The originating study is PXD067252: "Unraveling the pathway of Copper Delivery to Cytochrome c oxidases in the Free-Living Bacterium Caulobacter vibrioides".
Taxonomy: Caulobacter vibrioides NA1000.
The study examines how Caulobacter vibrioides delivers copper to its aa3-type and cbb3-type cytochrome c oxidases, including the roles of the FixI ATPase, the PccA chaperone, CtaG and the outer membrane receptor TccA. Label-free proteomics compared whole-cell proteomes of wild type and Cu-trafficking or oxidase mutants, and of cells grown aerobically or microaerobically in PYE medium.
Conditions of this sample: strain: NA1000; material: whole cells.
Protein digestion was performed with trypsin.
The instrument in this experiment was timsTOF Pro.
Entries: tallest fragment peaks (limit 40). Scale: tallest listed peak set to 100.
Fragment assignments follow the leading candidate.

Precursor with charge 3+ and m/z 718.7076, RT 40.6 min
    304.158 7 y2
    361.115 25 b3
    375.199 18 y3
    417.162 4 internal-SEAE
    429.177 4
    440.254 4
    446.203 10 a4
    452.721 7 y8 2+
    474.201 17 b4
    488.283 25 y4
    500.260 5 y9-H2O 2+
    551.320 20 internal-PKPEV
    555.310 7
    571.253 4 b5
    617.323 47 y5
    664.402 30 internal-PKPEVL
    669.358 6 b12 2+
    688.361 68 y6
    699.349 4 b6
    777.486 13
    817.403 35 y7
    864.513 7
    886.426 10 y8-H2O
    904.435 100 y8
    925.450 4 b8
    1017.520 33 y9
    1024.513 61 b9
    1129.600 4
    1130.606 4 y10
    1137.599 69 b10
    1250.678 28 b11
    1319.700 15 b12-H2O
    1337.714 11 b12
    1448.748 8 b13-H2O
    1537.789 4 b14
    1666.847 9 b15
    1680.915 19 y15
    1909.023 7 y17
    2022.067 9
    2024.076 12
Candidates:
#1 MNDLPKPEVLISEAEIAER (confidence 0.99)
Modifications: none; Mass error: -1.3 ppm; Matched intensity: 92%; Cleavages seen: 15 of 18; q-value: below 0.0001; Species: Caulobacter vibrioides; Precursor neutral mass: 2153.101 Da